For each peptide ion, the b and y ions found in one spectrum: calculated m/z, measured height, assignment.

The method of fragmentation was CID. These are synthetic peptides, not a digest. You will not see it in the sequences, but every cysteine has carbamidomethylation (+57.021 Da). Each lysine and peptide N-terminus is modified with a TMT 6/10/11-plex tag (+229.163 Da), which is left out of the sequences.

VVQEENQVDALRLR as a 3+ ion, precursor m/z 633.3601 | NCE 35
(279.20,3%) [y(4)++],
(288.20,7%) [y(2)],
(314.72,100%) [y(5)++],
(329.24,15%) [b(1)],
(372.23,6%) [y(6)++],
(421.76,5%) [y(7)++],
(428.31,29%) [b(2)],
(444.30,3%) [y(3)],
(485.79,7%) [y(8)++],
(542.81,64%) [y(9)++],
(556.37,29%) [b(3)],
(557.39,11%) [y(4)],
(607.34,46%) [y(10)++],
(671.86,4%) [y(11)++],
(685.41,46%) [b(4)],
(735.89,7%) [y(12)++],
(743.45,12%) [y(6)],
(785.42,43%) [y(13)++],
(805.94,48%) [b(12)++],
(814.45,41%) [b(5)],
(842.52,5%) [y(7)],
(862.48,42%) [b(13)++],
(928.49,11%) [b(6)],
(1056.55,8%) [b(7)],
(1084.62,2%) [y(9)],
(1155.62,2%) [b(8)],
(1270.65,30%) [b(9)]

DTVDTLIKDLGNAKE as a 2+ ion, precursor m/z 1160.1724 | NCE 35
(345.20,5%) [b(1)],
(446.24,5%) [b(2)],
(505.32,14%) [y(2)],
(545.31,5%) [b(3)],
(576.36,14%) [y(3)],
(660.34,68%) [b(4)],
(672.91,5%) [b(8)++],
(690.40,8%) [y(4)],
(723.44,8%) [y(9)++],
(730.42,19%) [b(9)++],
(747.42,22%) [y(5)],
(761.39,14%) [b(5)],
(779.98,8%) [y(10)++],
(815.48,5%) [b(11)++],
(830.51,86%) [y(11)++],
(860.50,100%) [y(6)],
(872.50,8%) [b(12)++],
(874.47,22%) [b(6)],
(888.02,19%) [y(12)++],
(908.02,8%) [b(13)++],
(937.55,5%) [y(13)++],
(975.53,41%) [y(7)],
(987.56,84%) [b(7)],
(1086.65,95%) [b(14)++],
(1332.79,35%) [y(8)],
(1344.81,22%) [b(8)],
(1445.87,19%) [y(9)],
(1459.84,86%) [b(9)],
(1558.96,8%) [y(10)],
(1572.92,14%) [b(10)],
(1629.95,8%) [b(11)],
(1660.00,38%) [y(11)],
(1743.99,8%) [b(12)],
(1775.03,8%) [y(12)],
(1815.03,8%) [b(13)],
(1975.15,5%) [y(14)]

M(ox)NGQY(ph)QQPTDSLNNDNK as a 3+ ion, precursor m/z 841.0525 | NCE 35
(303.18,1%) [y(3)++],
(376.28,8%) [y(1)],
(377.21,3%) [b(1)],
(417.22,3%) [y(5)++],
(473.76,6%) [y(6)++],
(490.32,15%) [y(2)],
(491.25,7%) [b(2)],
(517.28,4%) [y(7)++],
(548.27,2%) [b(3)],
(574.79,3%) [y(8)++],
(605.35,13%) [y(3)],
(673.84,97%) [y(10)++],
(676.33,10%) [b(4)],
(719.39,15%) [y(4)],
(737.87,17%) [y(11)++],
(801.90,11%) [y(12)++],
(833.43,21%) [y(5)],
(919.36,12%) [b(5)],
(923.41,7%) [y(13)++],
(946.52,7%) [y(6)],
(1015.95,4%) [y(15)++],
(1033.55,10%) [y(7)],
(1047.42,18%) [b(6)],
(1072.98,1%) [y(16)++],
(1148.57,5%) [y(8)],
(1175.48,100%) [b(7)],
(1346.67,9%) [y(10)],
(1373.58,3%) [b(9)],
(1488.60,3%) [b(10)]

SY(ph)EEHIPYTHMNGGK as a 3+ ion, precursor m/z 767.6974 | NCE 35
(376.28,9%) [y(1)],
(433.30,3%) [y(2)],
(436.73,7%) [y(6)++],
(478.19,22%) [b(5)++],
(487.26,9%) [y(7)++],
(490.32,11%) [y(3)],
(534.73,7%) [b(6)++],
(560.23,2%) [b(2)],
(568.79,2%) [y(8)++],
(583.26,2%) [b(7)++],
(604.36,24%) [y(4)],
(617.32,63%) [y(9)++],
(664.79,6%) [b(8)++],
(673.86,47%) [y(10)++],
(689.27,7%) [b(3)],
(715.32,4%) [b(9)++],
(735.40,100%) [y(5)],
(742.39,2%) [y(11)++],
(783.85,5%) [b(10)++],
(818.32,8%) [b(4)],
(849.37,5%) [b(11)++],
(871.43,1%) [y(13)++],
(872.46,11%) [y(6)],
(906.39,5%) [b(12)++],
(934.90,1%) [b(13)++],
(955.38,17%) [b(5)],
(963.41,1%) [b(14)++],
(973.51,6%) [y(7)],
(1068.46,37%) [b(6)],
(1136.57,2%) [y(8)],
(1233.62,10%) [y(9)],
(1328.58,1%) [b(8)]

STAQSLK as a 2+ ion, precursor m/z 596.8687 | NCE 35
(317.20,29%) [b(1)],
(352.73,3%) [y(4)++],
(376.28,91%) [y(1)],
(388.25,2%) [y(5)++],
(418.25,37%) [b(2)],
(489.36,97%) [y(2)],
(576.39,100%) [y(3)],
(617.35,51%) [b(4)],
(704.45,83%) [y(4)],
(775.49,43%) [y(5)],
(817.46,64%) [b(6)],
(876.54,66%) [y(6)]

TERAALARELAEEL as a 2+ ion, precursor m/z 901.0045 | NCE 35
(331.22,1%) [b(1)],
(460.26,7%) [b(2)],
(549.83,8%) [b(8)++],
(574.31,6%) [y(5)],
(593.33,1%) [y(11)++],
(614.35,15%) [b(9)++],
(616.36,6%) [b(3)],
(670.90,8%) [b(10)++],
(671.38,24%) [y(12)++],
(687.40,1%) [b(4)],
(706.41,14%) [b(11)++],
(735.90,3%) [y(13)++],
(758.44,3%) [b(5)],
(770.94,46%) [b(12)++],
(835.46,100%) [b(13)++],
(859.45,4%) [y(7)],
(871.52,20%) [b(6)],
(930.49,4%) [y(8)],
(942.56,4%) [b(7)],
(1043.57,4%) [y(9)],
(1114.61,6%) [y(10)],
(1185.65,13%) [y(11)],
(1341.75,4%) [y(12)]

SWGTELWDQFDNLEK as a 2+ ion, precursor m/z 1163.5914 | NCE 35
(376.28,16%) [y(1)],
(503.28,9%) [b(2)],
(505.32,11%) [y(2)],
(560.30,6%) [b(3)],
(618.40,9%) [y(3)],
(619.32,2%) [y(8)++],
(661.35,9%) [b(4)],
(732.45,75%) [y(4)],
(790.39,41%) [b(5)],
(847.47,15%) [y(5)],
(903.48,37%) [b(6)],
(994.54,16%) [y(6)],
(1005.49,5%) [y(14)++],
(1089.56,27%) [b(7)],
(1122.60,70%) [y(7)],
(1204.58,100%) [b(8)],
(1237.63,35%) [y(8)],
(1332.64,14%) [b(9)],
(1423.71,31%) [y(9)],
(1479.71,7%) [b(10)],
(1536.79,21%) [y(10)],
(1594.74,57%) [b(11)],
(1665.83,5%) [y(11)],
(1708.78,6%) [b(12)],
(1766.88,3%) [y(12)],
(1821.86,6%) [b(13)],
(1823.90,9%) [y(13)],
(1950.91,10%) [b(14)]

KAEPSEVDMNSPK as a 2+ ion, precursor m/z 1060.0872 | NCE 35
(376.28,10%) [y(1)],
(473.33,57%) [y(2)],
(550.82,2%) [b(6)++],
(560.36,15%) [y(3)],
(587.43,32%) [b(1)],
(657.87,13%) [b(8)++],
(658.47,26%) [b(2)],
(674.40,9%) [y(4)],
(780.41,6%) [b(10)++],
(787.51,81%) [b(3)],
(805.44,86%) [y(5)],
(823.93,4%) [b(11)++],
(872.45,1%) [b(12)++],
(884.56,2%) [b(4)],
(920.47,14%) [y(6)],
(971.59,10%) [b(5)],
(1019.54,16%) [y(7)],
(1100.64,21%) [b(6)],
(1148.58,3%) [y(8)],
(1199.70,13%) [b(7)],
(1235.61,3%) [y(9)],
(1314.73,100%) [b(8)],
(1332.67,68%) [y(10)],
(1445.77,11%) [b(9)],
(1461.71,9%) [y(11)],
(1532.75,20%) [y(12)],
(1559.81,20%) [b(10)],
(1646.85,20%) [b(11)],
(1743.90,1%) [b(12)]

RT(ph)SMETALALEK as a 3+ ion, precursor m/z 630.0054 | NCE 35
(188.64,1%) [y(1)++],
(284.15,2%) [b(2)++],
(327.66,3%) [b(3)++],
(345.22,11%) [y(4)++],
(376.28,59%) [y(1)],
(386.27,5%) [b(1)],
(393.18,2%) [b(4)++],
(401.77,3%) [y(5)++],
(437.28,1%) [y(6)++],
(457.70,13%) [b(5)++],
(487.81,12%) [y(7)++],
(505.32,67%) [y(2)],
(508.23,9%) [b(6)++],
(543.75,51%) [b(7)++],
(552.33,9%) [y(8)++],
(567.29,89%) [b(2)],
(600.29,100%) [b(8)++],
(617.85,10%) [y(9)++],
(618.40,71%) [y(3)],
(635.81,37%) [b(9)++],
(654.32,2%) [b(3)],
(661.37,15%) [y(10)++],
(689.44,40%) [y(4)],
(692.35,70%) [b(10)++],
(751.87,2%) [y(11)++],
(756.87,53%) [b(11)++],
(785.36,5%) [b(4)],
(802.52,17%) [y(5)],
(873.56,5%) [y(6)],
(914.40,13%) [b(5)],
(974.61,5%) [y(7)],
(1086.49,6%) [b(7)],
(1103.65,21%) [y(8)]

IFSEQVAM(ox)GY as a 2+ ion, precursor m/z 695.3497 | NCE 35
(239.10,4%) [y(2)],
(343.25,7%) [b(1)],
(386.14,36%) [y(3)],
(457.18,44%) [y(4)],
(490.32,13%) [b(2)],
(556.24,20%) [y(5)],
(684.30,4%) [y(6)],
(706.40,11%) [b(4)],
(834.46,33%) [b(5)],
(900.38,7%) [y(8)],
(933.52,100%) [b(6)],
(1004.56,69%) [b(7)],
(1047.45,4%) [y(9)],
(1151.60,9%) [b(8)]